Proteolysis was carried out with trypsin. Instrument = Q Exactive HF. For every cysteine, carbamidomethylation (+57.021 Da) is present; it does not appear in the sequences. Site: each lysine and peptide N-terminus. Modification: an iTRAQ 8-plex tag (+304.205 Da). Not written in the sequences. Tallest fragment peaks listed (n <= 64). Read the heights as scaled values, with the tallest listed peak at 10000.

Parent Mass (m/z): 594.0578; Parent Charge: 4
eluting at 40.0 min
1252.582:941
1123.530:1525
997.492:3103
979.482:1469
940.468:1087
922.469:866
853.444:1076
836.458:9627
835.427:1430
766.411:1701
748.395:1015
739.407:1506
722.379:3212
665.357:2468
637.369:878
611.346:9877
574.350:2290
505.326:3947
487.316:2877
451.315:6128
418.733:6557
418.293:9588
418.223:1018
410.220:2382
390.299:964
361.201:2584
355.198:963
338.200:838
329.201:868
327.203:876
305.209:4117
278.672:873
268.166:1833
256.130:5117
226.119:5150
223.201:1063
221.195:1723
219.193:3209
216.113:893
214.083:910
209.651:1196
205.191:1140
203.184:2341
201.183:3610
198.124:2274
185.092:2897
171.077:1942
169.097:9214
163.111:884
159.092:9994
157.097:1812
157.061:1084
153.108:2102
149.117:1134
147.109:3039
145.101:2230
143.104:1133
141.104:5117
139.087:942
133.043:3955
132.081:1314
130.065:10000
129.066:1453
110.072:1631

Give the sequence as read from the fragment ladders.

The precursor, m/z 594.0578 with charge state 4+, has neutral mass 2372.202 Da.

We read the y series from the C-terminus, starting from water plus a proton (19.018):
y1 451.315: +432.297 = K(+304.21)
y2 611.346: +160.031 = C(+57.02)
y3 739.407: +128.061 = Q
y4 836.458: +97.051 = P
Difference between MH+ and the last y ion: 1536.75 = an unread stretch

From a start of one proton (1.007), the b ions read from the N-terminal end:
b1 418.293: +417.286 = L/I with the terminal +304.21
b2 505.326: +87.033 = S
b3 665.357: +160.031 = C(+57.02)
b4 766.411: +101.054 = T
b5 853.444: +87.033 = S
b6 940.468: +87.024 = S
b7 997.492: +57.024 = G

The complement of y 836.458 lies 540.27 from b 997.492: an unread stretch

These steps get as far as LSCTSSG[540.27 Da]PQCK, leaving the gaps open. Each L may be isoleucine.

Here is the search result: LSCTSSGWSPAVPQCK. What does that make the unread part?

- WSPAV: calculated 540.270, observed 540.27
Calculated mass 2372.208 Da; observed 2372.202 Da.

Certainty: high
Fragment assignments:
ion	m/z
immonium C(cam)	133.043
internal-PA-CO	141.104
internal-SP-CO	157.097
immonium W	159.092
internal-PA	169.097
internal-SP	185.092
internal-PQ-CO	198.124
internal-PQ	226.119
internal-SPA	256.130
internal-PAV	268.166
intact tag	305.209
internal-SPAV	355.198
a1	390.299
y4-NH3 2+	410.220
b1	418.293
y4 2+	418.733
y1	451.315
b2-H2O	487.316
b2	505.326
y2	611.346
a3	637.369
b3	665.357
y3-NH3	722.379
y3	739.407
b4-H2O	748.395
b4	766.411
b5-H2O	835.427
y4	836.458
b5	853.444
b6-H2O	922.469
b6	940.468
b7-H2O	979.482
b7	997.492
b9-H2O	1252.582